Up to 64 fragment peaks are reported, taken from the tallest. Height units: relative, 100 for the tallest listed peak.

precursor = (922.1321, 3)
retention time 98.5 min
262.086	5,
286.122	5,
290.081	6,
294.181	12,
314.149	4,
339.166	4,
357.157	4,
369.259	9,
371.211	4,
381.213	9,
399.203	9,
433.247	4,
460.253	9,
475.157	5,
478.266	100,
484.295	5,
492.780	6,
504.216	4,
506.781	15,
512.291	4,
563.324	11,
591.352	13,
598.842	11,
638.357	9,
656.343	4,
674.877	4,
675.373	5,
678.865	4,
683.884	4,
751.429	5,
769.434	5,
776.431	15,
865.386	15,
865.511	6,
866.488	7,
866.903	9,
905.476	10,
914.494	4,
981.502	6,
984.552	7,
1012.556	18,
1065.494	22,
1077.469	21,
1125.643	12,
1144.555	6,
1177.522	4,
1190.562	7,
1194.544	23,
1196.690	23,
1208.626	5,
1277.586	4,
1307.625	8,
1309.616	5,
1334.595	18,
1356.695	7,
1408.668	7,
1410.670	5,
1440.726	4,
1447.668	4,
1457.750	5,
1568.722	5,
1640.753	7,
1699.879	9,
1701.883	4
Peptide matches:
#1 LVRPGDINFLAC(+57.02)TLEC(+57.02)EGQLPSFK, probability 99%
Calculated monoisotopic mass: 2763.3724 Da | Explained intensity: 65% | Backbone bonds with an ion: 16 of 23 | Protein match: Proenkephalin-A (Penk, P22005) | Organism: Mus musculus | Observed mass: 2763.374 Da | Residues whose order the peaks leave open: L1-R3, P4-D6, I7-N8, G18-Q19, F23-K24
Peak annotations: {"262.086": "int C(+57.02)T", "290.081": "int EC(+57.02)", "294.181": "y2+", "369.259": "b3+", "381.213": "y3+", "433.247": "b8++", "460.253": "y4-H2O+", "475.157": "int C(+57.02)EGQ", "478.266": "y4+", "506.781": "b9++", "563.324": "b10++", "591.352": "y5+", "598.842": "b11++", "638.357": "b6+", "678.865": "b12++", "776.431": "y7+", "905.476": "y8+", "1012.556": "b9+", "1065.494": "y9+", "1125.643": "b10+", "1177.522": "y10-NH3+", "1194.544": "y10+", "1196.690": "b11+", "1307.625": "y11+", "1356.695": "b12+", "1408.668": "y12+", "1440.726": "b13-NH3+", "1457.750": "b13+", "1568.722": "y13+", "1699.879": "b15+"}

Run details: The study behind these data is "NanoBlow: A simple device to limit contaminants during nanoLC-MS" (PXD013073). Derived from Mus musculus. The study tests a simple gas-curtain device (NanoBlow) that keeps contaminant ions out of the mass spectrometer inlet during nanoLC-MS. A mouse brain tryptic digest was injected repeatedly at two peptide loads to follow contaminant build-up and peptide identifications over many injections. Sample details: material: brain tryptic digest; dose: 100 ng peptide injected. Proteins were subjected to digestion with trypsin. How were the spectra acquired? On Q Exactive, using HCD.